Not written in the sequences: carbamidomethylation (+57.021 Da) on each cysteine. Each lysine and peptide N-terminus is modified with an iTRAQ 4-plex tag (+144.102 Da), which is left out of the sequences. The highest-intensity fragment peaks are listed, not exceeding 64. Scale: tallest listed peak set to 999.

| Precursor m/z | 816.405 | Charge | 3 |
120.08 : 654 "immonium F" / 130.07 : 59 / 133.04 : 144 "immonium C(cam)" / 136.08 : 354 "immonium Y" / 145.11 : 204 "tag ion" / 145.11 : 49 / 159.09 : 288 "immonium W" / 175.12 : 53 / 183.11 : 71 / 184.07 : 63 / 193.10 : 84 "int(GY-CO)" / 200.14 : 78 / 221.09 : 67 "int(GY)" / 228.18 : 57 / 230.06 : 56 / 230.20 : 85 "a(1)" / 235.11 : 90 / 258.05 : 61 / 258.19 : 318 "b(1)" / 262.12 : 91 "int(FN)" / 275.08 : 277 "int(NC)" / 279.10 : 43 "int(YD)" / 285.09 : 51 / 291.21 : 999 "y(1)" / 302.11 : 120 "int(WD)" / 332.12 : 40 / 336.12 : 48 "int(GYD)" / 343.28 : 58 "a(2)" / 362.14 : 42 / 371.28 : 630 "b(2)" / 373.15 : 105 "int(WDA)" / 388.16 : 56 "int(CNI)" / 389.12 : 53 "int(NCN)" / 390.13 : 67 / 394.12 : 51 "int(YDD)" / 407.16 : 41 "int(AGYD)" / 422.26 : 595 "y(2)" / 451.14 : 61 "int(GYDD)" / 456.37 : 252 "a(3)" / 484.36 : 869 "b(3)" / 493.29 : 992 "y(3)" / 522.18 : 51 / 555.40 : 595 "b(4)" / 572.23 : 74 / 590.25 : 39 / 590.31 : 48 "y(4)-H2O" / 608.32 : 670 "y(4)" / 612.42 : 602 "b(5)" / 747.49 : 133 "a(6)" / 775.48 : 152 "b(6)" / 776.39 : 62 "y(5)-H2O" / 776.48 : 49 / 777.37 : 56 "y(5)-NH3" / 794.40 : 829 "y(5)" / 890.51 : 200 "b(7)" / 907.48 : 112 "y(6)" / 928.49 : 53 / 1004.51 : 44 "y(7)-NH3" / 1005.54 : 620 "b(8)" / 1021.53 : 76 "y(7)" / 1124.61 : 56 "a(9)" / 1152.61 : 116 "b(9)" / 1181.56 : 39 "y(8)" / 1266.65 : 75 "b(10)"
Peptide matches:
  LLLAGYDDFNCNIWDAMK (confidence 99%)
Modifications: only the fixed ones
Theoretical neutral mass: 2446.1905 Da
Explained intensity: 92%
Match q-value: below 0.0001
Protein match: Guanine nucleotide-binding protein G(I)/G(S)/G(T) subunit beta-2 (Gnb2, P62880)
Location: 284-301
Measured neutral mass: 2446.193 Da

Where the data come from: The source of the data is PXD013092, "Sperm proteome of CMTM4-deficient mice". This one is from Mus musculus. Recorded for this sample: material: sperm; itraq mix: Cmtm4 knockout and wild type. Proteins were cut into peptides with trypsin. Recorded on Q Exactive.